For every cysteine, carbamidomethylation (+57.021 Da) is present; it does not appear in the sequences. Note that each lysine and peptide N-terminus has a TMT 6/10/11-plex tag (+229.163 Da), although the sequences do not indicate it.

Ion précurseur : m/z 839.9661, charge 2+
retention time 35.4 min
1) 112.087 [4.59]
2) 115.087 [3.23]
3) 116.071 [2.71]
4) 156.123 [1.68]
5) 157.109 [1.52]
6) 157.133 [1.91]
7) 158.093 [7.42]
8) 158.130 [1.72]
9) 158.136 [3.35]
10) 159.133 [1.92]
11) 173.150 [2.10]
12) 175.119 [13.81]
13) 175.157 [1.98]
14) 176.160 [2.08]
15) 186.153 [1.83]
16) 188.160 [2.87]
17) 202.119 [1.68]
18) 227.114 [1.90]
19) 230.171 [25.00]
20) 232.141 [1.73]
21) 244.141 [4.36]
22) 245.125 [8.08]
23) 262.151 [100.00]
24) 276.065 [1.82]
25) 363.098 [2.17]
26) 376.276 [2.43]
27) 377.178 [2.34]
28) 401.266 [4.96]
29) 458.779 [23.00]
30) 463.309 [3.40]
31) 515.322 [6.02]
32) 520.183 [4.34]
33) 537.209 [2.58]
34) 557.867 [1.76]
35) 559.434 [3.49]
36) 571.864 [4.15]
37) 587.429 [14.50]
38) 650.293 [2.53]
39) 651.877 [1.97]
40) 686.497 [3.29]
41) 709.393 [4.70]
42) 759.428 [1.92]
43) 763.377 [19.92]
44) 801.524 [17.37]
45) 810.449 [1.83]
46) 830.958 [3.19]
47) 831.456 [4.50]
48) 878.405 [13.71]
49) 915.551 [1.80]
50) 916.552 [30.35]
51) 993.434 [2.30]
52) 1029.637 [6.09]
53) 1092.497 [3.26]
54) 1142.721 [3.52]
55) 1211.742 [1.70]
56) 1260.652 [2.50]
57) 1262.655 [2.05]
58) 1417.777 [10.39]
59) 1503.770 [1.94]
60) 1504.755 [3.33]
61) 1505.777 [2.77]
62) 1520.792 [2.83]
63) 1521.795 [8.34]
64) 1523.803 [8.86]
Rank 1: KVDDIICDSR
Probability correct: 99%
Close rivals: none found
Calculated monoisotopic mass: 1677.9126 Da
Matched intensity: 76%
Cleavages seen: 9 of 9
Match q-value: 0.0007
Organism: Mus musculus
Neutral mass: 1677.918 Da
Order taken from the database: none
Labelled peaks:
| m/z | ion |
|---|---|
| 262.151 | y2 |
| 916.552 | b4 |
| 230.171 | whole tag |
| 763.377 | y6 |
| 801.524 | b3 |
| 587.429 | b1 |
| 175.119 | y1 |
| 878.405 | y7 |
| 1417.777 | b8 |
| 245.125 | y2-17 |
| 158.093 | y1-17 |
| 1029.637 | b5 |
| 515.322 | b5^2 |
| 709.393 | b8^2 |
| 112.087 | imm R-17 |
| 831.456 | p-17^2 |
| 244.141 | y2-18 |
| 520.183 | y4-17 |
| 571.864 | b6^2 |
| 1142.721 | b6 |
| 559.434 | a1 |
| 686.497 | b2 |
| 1092.497 | y9 |
| 830.958 | p-18^2 |
| 537.209 | y4 |
| 650.293 | y5 |
| 377.178 | y3 |
| 993.434 | y8 |
| 363.098 | internal-CDS |
| 651.877 | b7^2 |
| 276.065 | internal-CD |
| 157.109 | y1-18 |

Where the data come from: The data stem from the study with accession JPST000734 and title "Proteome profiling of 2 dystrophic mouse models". Taxon: Mus musculus. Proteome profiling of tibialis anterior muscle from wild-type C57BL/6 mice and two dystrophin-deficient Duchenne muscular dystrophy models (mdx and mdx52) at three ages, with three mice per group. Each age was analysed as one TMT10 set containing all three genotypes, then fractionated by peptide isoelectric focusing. Experimental condition: strain: C57BL/6 background; material: tibialis anterior muscle; health: mixed: healthy and Duchenne muscular dystrophy models; time: 16 weeks of age; multiplexed genotypes: wild type, mdx, mdx52 (3 mice each); fraction: IEF fraction 41. The proteins had been digested by trypsin. The peptide ions were fragmented by HCD; the mass spectrometer was Q Exactive.